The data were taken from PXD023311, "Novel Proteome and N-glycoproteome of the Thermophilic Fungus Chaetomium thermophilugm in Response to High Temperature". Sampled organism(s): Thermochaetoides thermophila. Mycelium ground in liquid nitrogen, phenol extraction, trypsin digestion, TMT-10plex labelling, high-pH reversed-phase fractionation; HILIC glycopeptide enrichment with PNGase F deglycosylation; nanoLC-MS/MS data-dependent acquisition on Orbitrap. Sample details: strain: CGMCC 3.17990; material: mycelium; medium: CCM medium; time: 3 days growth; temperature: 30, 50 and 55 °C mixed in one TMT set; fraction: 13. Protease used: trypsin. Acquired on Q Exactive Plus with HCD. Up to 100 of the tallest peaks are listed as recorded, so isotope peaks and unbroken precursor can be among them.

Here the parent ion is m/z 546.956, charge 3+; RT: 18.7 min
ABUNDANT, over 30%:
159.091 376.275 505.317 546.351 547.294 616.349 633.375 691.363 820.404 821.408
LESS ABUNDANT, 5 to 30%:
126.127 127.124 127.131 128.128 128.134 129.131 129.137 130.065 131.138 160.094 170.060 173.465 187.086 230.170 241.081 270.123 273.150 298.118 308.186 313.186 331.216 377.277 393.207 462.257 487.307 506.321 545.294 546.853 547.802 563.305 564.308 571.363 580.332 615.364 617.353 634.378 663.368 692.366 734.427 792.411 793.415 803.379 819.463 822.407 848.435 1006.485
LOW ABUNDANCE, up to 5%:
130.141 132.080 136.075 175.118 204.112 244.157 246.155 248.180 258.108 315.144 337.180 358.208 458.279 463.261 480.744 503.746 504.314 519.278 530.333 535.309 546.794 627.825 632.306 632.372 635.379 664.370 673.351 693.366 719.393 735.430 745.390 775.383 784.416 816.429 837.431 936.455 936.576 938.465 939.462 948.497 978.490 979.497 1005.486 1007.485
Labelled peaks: 376.275 y1, 505.317 y2, 633.375 y3, 948.497 y5, 393.207 y7^3+, 331.216 b1, 462.257 b2, 563.305 b3, 691.363 b4, 820.404 b5, 1006.485 b6, 487.307 y2-H2O, 244.157 y2-H2O^2+, 615.364 y3-H2O, 616.349 y3-NH3, 308.186 y3-H2O^2+, 545.294 b3-H2O, 673.351 b4-H2O, 803.379 b5-NH3, 535.309 a3, 663.368 a4, 792.411 a5, 978.490 a6, 258.108 int QE, 315.144 int WQ, 159.091 imm. W, 230.170 intact tag, 126.127 tag reporter, 127.124 tag reporter, 127.131 tag reporter, 128.128 tag reporter, 128.134 tag reporter, 129.131 tag reporter, 129.137 tag reporter, 130.141 tag reporter, 131.138 tag reporter, 160.094 imm. W 13C, 377.277 y1 13C, 463.261 b2 13C, 506.321 y2 13C, 564.308 b3 13C, 617.353 y3-NH3 13C, 634.378 y3 13C, 635.379 y3 13C2, 664.370 a4 13C, 692.366 b4 13C, 693.366 b4 13C2, 793.415 a5 13C, 821.408 b5 13C, 822.407 b5 13C2, 979.497 a6 13C, 1007.485 b6 13C
Rank 1: (tmt)-TMTQEWQEK(tmt) (0.99)
Monoisotopic mass: 1637.8489 Da | Explained intensity: 71% | Bond coverage: 8 of 8 | Protein: Cytochrome c oxidase polypeptide V (CTHT_0001220, G0RZ05) | Residues: 124-132 | Residues whose order the peaks leave open: none